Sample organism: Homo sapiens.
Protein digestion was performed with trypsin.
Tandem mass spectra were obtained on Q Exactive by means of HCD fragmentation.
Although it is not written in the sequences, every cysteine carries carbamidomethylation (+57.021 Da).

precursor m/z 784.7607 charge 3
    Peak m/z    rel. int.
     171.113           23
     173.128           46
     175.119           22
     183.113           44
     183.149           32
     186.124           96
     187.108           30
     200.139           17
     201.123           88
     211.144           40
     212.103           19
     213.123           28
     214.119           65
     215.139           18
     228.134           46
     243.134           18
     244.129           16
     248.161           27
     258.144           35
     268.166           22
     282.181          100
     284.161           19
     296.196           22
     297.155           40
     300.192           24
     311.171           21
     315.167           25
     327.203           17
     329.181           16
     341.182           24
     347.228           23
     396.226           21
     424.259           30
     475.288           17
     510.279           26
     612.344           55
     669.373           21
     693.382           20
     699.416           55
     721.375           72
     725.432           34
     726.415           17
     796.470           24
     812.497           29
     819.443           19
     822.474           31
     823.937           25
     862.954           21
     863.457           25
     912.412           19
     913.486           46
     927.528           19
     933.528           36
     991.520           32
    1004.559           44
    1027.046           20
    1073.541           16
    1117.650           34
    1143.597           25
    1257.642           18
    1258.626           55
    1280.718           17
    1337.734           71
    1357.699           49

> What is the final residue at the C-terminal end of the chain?
K, that is, lysine.

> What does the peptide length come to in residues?
23 residues.

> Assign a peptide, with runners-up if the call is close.
- ISVAGVTSSNVGYLAHAIHQVTK: high

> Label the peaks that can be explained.
- 173.128: a2
- 183.113: b2-H2O
- 201.123: b2
- 228.134: VAG internal
- 248.161: y2
- 258.144: SVA internal
- 282.181: b3-H2O
- 300.192: b3
- 311.171: QVT-H2O internal
- 315.167: SVAG internal
- 327.203: VAGV internal
- 329.181: QVT internal
- 347.228: y3
- 475.288: y4
- 612.344: y5
- 669.373: y12(2+)
- 725.432: y6
- 796.470: y7
- 819.443: y15(2+)
- 862.954: y16(2+)
- 863.457: y16(2+)+i
- 913.486: y17(2+)
- 933.528: y8
- 991.520: y19(2+)
- 1004.559: y9
- 1027.046: y20(2+)
- 1117.650: y10
- 1280.718: y11
- 1337.734: y12